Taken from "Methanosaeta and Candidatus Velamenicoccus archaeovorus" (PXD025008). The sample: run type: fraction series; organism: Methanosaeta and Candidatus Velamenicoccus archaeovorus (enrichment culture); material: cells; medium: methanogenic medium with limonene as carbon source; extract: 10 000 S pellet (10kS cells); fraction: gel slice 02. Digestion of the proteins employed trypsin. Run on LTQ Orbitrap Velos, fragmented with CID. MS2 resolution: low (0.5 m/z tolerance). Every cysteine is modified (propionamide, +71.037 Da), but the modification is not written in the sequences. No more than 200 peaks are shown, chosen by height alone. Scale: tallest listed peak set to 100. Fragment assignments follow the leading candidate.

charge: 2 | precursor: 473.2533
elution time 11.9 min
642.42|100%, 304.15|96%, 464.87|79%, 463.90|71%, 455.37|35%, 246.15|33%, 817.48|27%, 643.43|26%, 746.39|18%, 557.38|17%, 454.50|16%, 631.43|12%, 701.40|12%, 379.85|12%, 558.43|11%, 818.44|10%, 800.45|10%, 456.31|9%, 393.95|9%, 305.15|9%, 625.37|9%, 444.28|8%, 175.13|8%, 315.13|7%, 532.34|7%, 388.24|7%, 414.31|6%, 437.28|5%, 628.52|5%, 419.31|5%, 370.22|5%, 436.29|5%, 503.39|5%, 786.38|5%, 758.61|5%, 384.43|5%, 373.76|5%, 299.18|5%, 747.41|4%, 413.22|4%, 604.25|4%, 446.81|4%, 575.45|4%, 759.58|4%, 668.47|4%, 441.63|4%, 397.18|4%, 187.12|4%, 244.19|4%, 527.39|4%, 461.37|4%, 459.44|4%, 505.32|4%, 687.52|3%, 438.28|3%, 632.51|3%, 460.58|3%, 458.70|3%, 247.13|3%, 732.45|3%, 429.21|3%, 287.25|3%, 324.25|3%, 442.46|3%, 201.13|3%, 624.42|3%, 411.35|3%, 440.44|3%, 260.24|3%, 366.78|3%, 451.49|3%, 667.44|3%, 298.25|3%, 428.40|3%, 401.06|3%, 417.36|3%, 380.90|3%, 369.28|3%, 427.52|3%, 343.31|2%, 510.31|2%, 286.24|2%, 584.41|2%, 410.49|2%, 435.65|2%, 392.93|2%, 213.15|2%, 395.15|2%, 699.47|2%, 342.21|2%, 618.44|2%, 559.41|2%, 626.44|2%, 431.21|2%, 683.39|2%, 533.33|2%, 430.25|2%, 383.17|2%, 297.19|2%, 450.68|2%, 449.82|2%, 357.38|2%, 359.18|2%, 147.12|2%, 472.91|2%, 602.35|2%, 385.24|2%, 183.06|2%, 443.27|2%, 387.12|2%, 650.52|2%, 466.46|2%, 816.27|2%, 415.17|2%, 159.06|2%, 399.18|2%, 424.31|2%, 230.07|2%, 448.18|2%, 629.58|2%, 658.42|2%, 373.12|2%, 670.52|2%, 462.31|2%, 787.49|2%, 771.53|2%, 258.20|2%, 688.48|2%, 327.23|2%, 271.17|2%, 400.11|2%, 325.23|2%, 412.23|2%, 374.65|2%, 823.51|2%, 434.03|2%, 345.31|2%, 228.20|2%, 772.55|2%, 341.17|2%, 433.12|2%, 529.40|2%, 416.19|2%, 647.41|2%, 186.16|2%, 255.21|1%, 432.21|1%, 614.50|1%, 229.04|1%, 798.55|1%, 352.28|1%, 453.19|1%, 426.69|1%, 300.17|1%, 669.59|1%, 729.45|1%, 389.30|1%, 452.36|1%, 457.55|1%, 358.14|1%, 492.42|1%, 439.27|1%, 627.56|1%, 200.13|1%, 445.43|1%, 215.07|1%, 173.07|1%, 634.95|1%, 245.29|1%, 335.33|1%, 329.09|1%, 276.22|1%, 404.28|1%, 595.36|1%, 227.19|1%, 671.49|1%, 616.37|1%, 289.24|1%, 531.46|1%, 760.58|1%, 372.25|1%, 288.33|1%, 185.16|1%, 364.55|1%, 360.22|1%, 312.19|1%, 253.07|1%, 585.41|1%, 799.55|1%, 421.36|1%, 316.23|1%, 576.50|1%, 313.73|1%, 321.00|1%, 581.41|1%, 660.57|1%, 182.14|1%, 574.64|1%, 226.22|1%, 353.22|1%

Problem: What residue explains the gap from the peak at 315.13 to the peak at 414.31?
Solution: A residue mass of 99.07, that of valine (V), matches the observed gap of 99.18.

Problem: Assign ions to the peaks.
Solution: {"175.13": "y_1+", "286.24": "y_2-H2O+", "297.19": "b_3-H2O+", "298.25": "b_3-NH3+", "304.15": "y_2+", "315.13": "b_3+", "414.31": "b_4+", "415.17": "b_4+ M+1", "419.31": "y_3+", "463.90": "parent-H2O++", "510.31": "b_5-NH3+", "527.39": "b_5+", "532.34": "y_4+", "533.33": "y_4+ M+1", "624.42": "b_6-H2O+", "625.37": "b_6-NH3+", "626.44": "b_6-NH3+ M+1", "631.43": "y_5+", "632.51": "y_5+ M+1", "642.42": "b_6+", "643.43": "b_6+ M+1", "746.39": "y_6+", "747.41": "y_6+ M+1", "800.45": "y_7-NH3+", "817.48": "y_7+", "818.44": "y_7+ M+1"}

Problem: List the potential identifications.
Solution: {"KADVIDER": "99%"}

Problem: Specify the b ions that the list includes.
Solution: b3, b4, b5 and b6.

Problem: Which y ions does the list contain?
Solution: y1, y2, y3, y4, y5, y6 and y7.

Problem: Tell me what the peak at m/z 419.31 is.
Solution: m/z 419.31 is due to y_3+, that is, the last 3 residues (DER), charge 1+.